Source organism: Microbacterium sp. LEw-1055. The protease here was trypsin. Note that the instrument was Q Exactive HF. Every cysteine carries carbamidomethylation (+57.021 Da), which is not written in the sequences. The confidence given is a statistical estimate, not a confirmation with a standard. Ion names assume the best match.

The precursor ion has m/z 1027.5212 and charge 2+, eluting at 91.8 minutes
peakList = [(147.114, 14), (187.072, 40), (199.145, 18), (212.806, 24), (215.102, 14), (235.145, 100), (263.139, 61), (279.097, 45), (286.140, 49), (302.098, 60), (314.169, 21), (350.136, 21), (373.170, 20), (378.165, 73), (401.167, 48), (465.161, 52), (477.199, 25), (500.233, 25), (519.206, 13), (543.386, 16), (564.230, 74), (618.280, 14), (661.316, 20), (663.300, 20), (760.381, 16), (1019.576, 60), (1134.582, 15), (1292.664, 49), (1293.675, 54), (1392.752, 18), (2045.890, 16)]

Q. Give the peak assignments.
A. 147.114 y1; 187.072 internal DA; 199.145 internal VV; 215.102 internal DV; 235.145 a2; 263.139 b2; 279.097 internal YD; 286.140 internal ADV; 302.098 internal DAD; 314.169 internal DVV; 350.136 internal YDA; 373.170 internal VGTD; 378.165 b3; 401.167 internal DADV; 465.161 internal YDAD; 477.199 internal DPTY; 543.386 y5; 564.230 b5; 661.316 internal PTYDLA; 663.300 b6; 1019.576 y9; 1292.664 y12; 1293.675 y12 iso1

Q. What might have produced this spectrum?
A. VYDADVVGTDPTYDLAVIK
Match probability: 0.99
Lower-ranked matches: none in contention

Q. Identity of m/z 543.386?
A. m/z 543.386 corresponds to y5, i.e. the last 5 residues (LAVIK), charge 1+.

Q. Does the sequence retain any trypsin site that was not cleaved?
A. It has none.

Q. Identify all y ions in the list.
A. y1, y5, y9 and y12.

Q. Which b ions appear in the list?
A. b2, b3, b5 and b6.